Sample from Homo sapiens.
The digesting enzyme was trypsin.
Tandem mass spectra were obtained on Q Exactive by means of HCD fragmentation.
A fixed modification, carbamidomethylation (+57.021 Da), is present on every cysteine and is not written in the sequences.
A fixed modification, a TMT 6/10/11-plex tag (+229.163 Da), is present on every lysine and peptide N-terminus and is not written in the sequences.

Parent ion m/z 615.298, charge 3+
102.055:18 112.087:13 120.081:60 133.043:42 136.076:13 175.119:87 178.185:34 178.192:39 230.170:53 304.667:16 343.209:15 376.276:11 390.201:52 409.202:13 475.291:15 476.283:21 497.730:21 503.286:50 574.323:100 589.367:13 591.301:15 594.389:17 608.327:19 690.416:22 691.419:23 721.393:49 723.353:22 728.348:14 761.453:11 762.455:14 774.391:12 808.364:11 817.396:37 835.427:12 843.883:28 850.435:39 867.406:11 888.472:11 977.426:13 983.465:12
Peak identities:
102.055,E immonium
112.087,R-NH3 immonium
120.081,F immonium
133.043,C(cam) immonium
136.076,Y immonium
175.119,y_1
230.170,whole tag
304.667,y_4^2
390.201,b_1
409.202,y_6-NH3^2
475.291,a_2
497.730,y_7^2
503.286,b_2
574.323,b_3
591.301,y_4-NH3
608.327,y_4
721.393,b_4
817.396,y_6-NH3
850.435,b_5
977.426,y_7-NH3
Hits:
1. CLAFECPENYRR (secure)
Chemical formula: C76[13C]4H123N22[15N]O23S2 | Calculated monoisotopic mass: 1842.8708 Da | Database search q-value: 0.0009 | Protein match: Fibulin-1 (FBLN1, P23142)